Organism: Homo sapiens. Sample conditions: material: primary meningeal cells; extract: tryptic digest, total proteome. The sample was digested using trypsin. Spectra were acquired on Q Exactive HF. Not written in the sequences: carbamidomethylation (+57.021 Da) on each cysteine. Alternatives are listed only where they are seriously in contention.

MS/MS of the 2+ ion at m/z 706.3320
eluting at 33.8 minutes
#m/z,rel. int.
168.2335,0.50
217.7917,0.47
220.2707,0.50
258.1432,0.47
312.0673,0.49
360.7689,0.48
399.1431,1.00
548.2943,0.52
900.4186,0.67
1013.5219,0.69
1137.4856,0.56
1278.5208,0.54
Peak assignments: 548.2943 -> y4 | 900.4186 -> y7 +TNH | 1013.5219 -> y8 +L | 399.1431 -> b3 +TCH | 1137.4856 -> b9 | 258.1432 -> y2-NH3
Candidate: TCHLTNHCIQK
Est. probability: 0.90
Modifications: only the fixed ones; Calculated mass: 1410.6496 Da; Mass error: -0.1 ppm; Share of listed intensity explained: 57%; Backbone bonds with an ion: 4 of 10; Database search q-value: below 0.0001; Species: Homo sapiens; Observed mass: 1410.649 Da; Order not shown by the fragments: T1-H3, T5-H7, C8-I9, Q10-K11